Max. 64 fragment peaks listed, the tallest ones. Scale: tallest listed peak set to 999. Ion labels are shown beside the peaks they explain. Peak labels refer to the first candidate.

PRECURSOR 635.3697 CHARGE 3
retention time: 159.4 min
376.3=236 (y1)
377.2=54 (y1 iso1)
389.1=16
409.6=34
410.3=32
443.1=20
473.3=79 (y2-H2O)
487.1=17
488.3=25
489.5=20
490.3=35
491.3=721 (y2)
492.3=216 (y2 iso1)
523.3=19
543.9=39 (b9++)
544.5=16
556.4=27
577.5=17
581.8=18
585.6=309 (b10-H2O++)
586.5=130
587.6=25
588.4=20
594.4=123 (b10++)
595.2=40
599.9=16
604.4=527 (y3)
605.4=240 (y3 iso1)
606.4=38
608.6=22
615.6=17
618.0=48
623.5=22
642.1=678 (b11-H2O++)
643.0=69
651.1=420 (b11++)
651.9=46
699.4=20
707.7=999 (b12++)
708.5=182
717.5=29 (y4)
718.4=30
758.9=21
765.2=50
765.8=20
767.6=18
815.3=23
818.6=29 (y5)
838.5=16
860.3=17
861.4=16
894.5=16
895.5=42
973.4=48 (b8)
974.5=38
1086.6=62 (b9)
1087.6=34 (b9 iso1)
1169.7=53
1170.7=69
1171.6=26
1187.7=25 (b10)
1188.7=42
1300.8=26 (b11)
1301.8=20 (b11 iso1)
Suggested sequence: FQILNDEIITILDK(tmt)
Assignment confidence: 0.99
Other contenders: none found
PTMs: a TMT 6/10/11-plex tag on K14
Formula: C85[13C]4H147N18[15N]O26
Theoretical neutral mass: 1903.0869 Da
Share of listed intensity explained: 77%
Backbone bonds with an ion: 6 of 13
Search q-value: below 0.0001
Taxon: Homo sapiens

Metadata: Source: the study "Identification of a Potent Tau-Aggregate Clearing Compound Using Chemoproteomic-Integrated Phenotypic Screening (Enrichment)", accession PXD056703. The sample under study is from Homo sapiens. Sample conditions: strain: SH-SY5Y; material: cell lysate; extract: streptavidin enrichment of probe-labelled proteins. Protease for the digest: trypsin. Acquired on Orbitrap Fusion Lumos with CID. Fragment m/z values are accurate only to about 0.5.